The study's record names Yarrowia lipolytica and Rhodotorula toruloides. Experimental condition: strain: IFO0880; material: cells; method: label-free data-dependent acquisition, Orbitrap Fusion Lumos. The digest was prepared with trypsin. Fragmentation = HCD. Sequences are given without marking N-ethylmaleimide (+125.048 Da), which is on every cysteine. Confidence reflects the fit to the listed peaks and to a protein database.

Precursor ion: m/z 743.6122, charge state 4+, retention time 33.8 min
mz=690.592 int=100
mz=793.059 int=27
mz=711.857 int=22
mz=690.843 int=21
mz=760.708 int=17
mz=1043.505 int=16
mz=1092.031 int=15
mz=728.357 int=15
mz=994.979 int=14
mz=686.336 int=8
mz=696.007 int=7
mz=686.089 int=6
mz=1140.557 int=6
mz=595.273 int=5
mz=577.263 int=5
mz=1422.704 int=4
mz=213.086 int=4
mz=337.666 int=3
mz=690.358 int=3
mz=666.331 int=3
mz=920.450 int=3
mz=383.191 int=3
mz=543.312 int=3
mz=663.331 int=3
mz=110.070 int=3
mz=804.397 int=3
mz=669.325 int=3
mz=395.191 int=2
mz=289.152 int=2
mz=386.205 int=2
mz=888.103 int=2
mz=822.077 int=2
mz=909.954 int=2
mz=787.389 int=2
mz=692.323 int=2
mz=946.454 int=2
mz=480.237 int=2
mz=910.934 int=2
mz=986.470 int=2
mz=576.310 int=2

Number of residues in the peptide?
Residues: 29.

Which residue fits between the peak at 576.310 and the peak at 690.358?
The distance between the peaks is 114.048, which fits the residue mass of asparagine (N), 114.043.

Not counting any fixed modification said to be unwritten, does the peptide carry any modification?
Nope.

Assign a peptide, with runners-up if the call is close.
PDPPTSPPPPPASSSHPPISSHNNSTVNR [confident]

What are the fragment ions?
- 576.310: y5
- 690.358: y6
- 804.397: y7
- 663.331: y12++
- 1422.704: y13
- 711.857: y13++
- 910.934: y17++
- 946.454: y18++
- 994.979: y19++
- 1043.505: y20++
- 696.007: y20+++
- 1092.031: y21++
- 728.357: y21+++
- 1140.557: y22++
- 760.708: y22+++
- 793.059: y23+++
- 822.077: y24+++
- 888.103: y26+++
- 666.331: y26++++
- 920.450: y27+++
- 690.592: y27++++
- 213.086: b2
- 595.273: b6
- 692.323: b7
- 986.470: y19-NH3++
- 577.263: b6-H2O
- 383.191: internal PPTS
- 110.070: immonium H
- 690.843: y27++++ 13C